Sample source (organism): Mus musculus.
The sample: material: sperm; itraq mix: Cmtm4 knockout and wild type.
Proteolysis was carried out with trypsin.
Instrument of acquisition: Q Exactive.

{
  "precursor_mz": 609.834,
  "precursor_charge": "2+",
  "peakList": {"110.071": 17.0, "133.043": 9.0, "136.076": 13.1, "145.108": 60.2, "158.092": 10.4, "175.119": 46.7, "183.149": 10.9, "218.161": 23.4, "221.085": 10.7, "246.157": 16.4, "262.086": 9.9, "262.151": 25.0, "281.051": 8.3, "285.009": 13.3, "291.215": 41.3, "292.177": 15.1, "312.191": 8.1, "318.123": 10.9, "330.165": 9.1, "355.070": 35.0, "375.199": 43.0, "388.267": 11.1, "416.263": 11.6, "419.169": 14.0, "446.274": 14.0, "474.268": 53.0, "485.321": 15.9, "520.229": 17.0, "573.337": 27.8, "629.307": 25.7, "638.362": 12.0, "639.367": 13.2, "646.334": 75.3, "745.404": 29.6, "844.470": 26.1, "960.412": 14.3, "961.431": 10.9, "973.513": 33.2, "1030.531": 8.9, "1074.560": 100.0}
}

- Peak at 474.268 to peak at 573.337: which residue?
  Observed 99.069, residue mass 99.068, matched to valine (V).

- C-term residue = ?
  R, that is, arginine.

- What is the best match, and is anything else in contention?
  [iTRAQ4plex]-TEVVPLTC[Carbamidomethyl]R [99%]

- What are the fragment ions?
  y1 (175.12), y5 (646.33), y6 (745.40), y7 (844.47), y8 (973.51), b1 (246.16), b2 (375.20), b3 (474.27), b4 (573.34), y1-NH3 (158.09), y2-NH3 (318.12), y3-NH3 (419.17), y5-NH3 (629.31), a1 (218.16), a3 (446.27), int TC[Carbamidomethyl] (262.09), int PLT (312.19), immonium C(cam) (133.04), intact tag (145.11)

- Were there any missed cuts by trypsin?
  Zero.

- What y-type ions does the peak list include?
  y1, y5, y6, y7 and y8.